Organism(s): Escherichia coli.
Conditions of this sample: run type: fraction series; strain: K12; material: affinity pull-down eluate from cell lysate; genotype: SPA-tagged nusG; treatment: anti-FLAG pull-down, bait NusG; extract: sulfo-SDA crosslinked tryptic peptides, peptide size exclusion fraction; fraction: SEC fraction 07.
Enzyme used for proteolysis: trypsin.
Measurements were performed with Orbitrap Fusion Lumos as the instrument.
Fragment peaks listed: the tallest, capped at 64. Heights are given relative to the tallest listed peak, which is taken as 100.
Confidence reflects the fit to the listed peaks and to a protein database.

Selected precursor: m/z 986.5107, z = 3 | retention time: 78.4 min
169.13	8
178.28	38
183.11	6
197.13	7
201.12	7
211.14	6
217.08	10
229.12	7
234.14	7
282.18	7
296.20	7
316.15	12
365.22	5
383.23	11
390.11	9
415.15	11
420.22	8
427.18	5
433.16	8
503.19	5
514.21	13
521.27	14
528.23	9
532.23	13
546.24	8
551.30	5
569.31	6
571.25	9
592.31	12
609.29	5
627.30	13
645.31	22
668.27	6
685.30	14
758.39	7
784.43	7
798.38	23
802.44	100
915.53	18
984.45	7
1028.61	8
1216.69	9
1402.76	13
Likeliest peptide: ISESEVIPVVC[+57.0215]DNIGESTLIPLATWSK - 99%
PTMs: carbamidomethylation on C11; Chemical formula: C131H213N31O44S; Calculated mass: 2956.5103 Da; Mass error: -0.0 ppm; Explained intensity: 75%; Bond coverage: 13 of 26; Protein's organism: Escherichia coli; Observed mass: 2956.510 Da
Peak assignments:
802.44  y7
645.31  b6
915.53  y8
521.27  y4
685.30  internal PVVC[+57.0215]DN
1402.76  y13
627.30  b6-H2O
316.15  internal SEV
592.31  y5
383.23  internal PLAT
217.08  internal SE
528.23  b5-H2O
571.25  internal PVVC[+57.0215]D
1216.69  y11
390.11  internal C[+57.0215]DN
420.22  y3
433.16  internal SESE
546.24  b5
169.13  internal PV-CO
1028.61  y9
197.13  internal PV
282.18  internal PLA
296.20  internal PVV
784.43  y7-H2O
234.14  y2
758.39  b7
229.12  internal EV
201.12  b2
569.31  internal PLATW
183.11  b2-H2O
211.14  internal IP
503.19  internal C[+57.0215]DNI